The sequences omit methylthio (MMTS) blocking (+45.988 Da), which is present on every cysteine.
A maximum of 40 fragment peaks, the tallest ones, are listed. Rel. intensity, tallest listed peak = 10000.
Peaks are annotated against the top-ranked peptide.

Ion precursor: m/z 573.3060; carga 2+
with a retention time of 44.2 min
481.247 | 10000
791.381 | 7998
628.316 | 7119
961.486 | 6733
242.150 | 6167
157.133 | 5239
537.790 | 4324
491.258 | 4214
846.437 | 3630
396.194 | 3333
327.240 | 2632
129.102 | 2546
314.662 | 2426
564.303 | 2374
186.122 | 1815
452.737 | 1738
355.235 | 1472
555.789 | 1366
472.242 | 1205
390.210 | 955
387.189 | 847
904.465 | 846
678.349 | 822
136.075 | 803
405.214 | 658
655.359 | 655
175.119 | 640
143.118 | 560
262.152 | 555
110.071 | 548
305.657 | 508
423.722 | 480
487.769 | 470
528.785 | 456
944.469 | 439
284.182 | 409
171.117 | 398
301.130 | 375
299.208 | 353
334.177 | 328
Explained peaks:
  175.119 y1
  262.152 y2
  390.210 y3
  491.258 y4
  628.316 y5
  314.662 y5++
  791.381 y6
  396.194 y6++
  904.465 y7
  452.737 y7++
  961.486 y8
  481.247 y8++
  537.790 y9++
  242.150 b3
  355.235 b4
  655.359 b6
  305.657 y5-H2O++
  387.189 y6-H2O++
  944.469 y8-NH3
  472.242 y8-H2O++
  528.785 y9-H2O++
  157.133 a2
  327.240 a4
  564.303 parent-H2O++
  301.130 int(YH)
  334.177 int(GLY)
  110.071 H immonium
  136.075 Y immonium
Best match: ALGLYHTQSR (prob. 0.99)
Modifications: none | Molecular formula: C50H80N16O15 | Precursor mass error: -1.3 ppm | Matched intensity: 85% | Bond coverage: 9 of 9

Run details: organism=Heligmosomoides polygyrus bakeri. The sample: material: excretory-secretory products; time: L4 stage (6 days post infection). The sample was digested using trypsin. The spectra were recorded on LTQ Orbitrap Elite.